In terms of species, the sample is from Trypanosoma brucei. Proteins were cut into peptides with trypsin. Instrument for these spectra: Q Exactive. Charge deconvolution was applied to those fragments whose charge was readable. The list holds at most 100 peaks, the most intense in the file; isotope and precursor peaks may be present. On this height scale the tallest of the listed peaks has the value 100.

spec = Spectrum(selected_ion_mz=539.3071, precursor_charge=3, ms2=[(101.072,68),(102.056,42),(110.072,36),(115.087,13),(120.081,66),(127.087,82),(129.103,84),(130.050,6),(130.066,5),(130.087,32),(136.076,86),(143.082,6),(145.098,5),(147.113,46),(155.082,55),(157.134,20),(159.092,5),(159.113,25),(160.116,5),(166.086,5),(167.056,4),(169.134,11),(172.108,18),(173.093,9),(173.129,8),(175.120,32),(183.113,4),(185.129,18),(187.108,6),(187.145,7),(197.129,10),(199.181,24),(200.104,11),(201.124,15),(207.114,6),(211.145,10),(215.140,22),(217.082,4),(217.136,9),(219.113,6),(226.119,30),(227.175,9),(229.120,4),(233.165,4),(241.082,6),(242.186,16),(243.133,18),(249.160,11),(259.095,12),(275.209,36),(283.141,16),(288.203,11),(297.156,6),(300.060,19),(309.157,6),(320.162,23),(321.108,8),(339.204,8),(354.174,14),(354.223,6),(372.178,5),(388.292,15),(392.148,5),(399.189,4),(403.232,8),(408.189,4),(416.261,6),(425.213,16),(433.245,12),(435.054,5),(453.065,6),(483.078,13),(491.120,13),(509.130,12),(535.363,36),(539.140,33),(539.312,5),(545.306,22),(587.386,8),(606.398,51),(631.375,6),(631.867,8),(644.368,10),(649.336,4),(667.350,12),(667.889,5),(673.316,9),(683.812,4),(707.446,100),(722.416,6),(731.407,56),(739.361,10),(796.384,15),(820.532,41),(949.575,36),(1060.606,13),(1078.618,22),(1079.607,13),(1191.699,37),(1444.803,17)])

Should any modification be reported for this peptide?
None to report.

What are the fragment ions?
| m/z | ion |
|---|---|
| 101.072 | Imm-Q |
| 102.056 | Imm-E |
| 115.087 | internal AA-28 |
| 120.081 | Imm-F |
| 127.087 | a2 |
| 129.103 | y1-18 |
| 130.087 | y1-17 |
| 143.082 | internal AA |
| 145.098 | internal TA-28 |
| 147.113 | y1 |
| 155.082 | b2 |
| 157.134 | internal AL-28 |
| 172.108 | internal QA-28 |
| 173.093 | internal TA |
| 185.129 | internal AL |
| 187.145 | internal LT-28 |
| 197.129 | internal LT-18 |
| 200.104 | internal QA |
| 215.140 | internal LT |
| 219.113 | internal AF |
| 226.119 | internal PQ |
| 241.082 | internal EE-18 |
| 242.186 | internal LK |
| 243.133 | internal LE |
| 259.095 | internal EE |
| 275.209 | y2 |
| 283.141 | b3 |
| 297.156 | internal PQA |
| 320.162 | internal TAF |
| 354.174 | b4 |
| 354.223 | y6^2+ |
| 372.178 | internal LEE |
| 388.292 | y3 |
| 408.189 | b5-17 |
| 425.213 | b5 |
| 433.245 | internal LTAF |
| 535.363 | y4 |
| 606.398 | y5 |
| 631.867 | y11^2+ |
| 649.336 | b7-18 |
| 667.350 | b7 |
| 707.446 | y6 |
| 722.416 | y13-18^2+ |
| 796.384 | b8 |
| 820.532 | y7 |
| 949.575 | y8 |
| 1060.606 | y9-18 |
| 1078.618 | y9 |
| 1191.699 | y10 |
| 1444.803 | y13-17 |

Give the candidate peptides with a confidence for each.
GPQAALEELTAFLKK
Estimated confidence: 99%